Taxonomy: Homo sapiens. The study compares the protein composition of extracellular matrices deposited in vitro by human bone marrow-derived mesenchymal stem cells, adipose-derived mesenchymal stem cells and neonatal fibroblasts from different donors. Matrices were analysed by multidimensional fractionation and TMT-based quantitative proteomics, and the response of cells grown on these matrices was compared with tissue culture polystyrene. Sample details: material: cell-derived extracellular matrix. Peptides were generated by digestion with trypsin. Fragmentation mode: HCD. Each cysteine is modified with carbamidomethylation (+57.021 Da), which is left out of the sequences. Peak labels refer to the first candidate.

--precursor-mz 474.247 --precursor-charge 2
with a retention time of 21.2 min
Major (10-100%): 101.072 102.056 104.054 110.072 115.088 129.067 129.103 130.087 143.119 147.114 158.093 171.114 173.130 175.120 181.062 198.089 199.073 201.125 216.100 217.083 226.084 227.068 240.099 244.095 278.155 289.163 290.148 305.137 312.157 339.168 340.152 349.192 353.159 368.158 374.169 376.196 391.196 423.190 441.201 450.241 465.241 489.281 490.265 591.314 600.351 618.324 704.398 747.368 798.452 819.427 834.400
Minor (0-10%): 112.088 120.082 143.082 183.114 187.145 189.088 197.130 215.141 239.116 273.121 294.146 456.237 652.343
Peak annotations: y1 +R at 175.120, y2 +D at 290.148, y3 +T at 391.196, y4 +V at 490.265, y5 +T at 591.314, y6 +L at 704.398, y7 +N(deam) at 819.427, b2 +QN(deam) at 244.095, y1-NH3 at 158.093, y2-NH3 at 273.121, y3-NH3 at 374.169, b2-H2O at 226.084, b2-NH3 at 227.068, b3-H2O at 339.168, b3-NH3 at 340.152, b4-NH3 at 441.201, a1 at 101.072, a2 at 216.100, prec-H2O^2+ at 465.241, int(TV-CO) at 173.130, int(TV-H2O) at 183.114, int(LT-CO) at 187.145, int(TD-CO) at 189.088, int(LT-H2O) at 197.130, int(TD-H2O) at 199.073, int(TV) at 201.125, int(LT) at 215.141, int(TD) at 217.083, immonium R-NH3 at 112.088
Call: QN(deam)LTVTDR (prob. 99%)
Mods: deamidation on N2
Calculated mass: 946.4720 Da
Intensity explained: 58%
Source protein: Collagen alpha-3(VI) chain (COL6A3, P12111)
Residues: 3036-3043
Species: Homo sapiens
Measured neutral mass: 946.479 Da
Order not fixed by the main ion series: none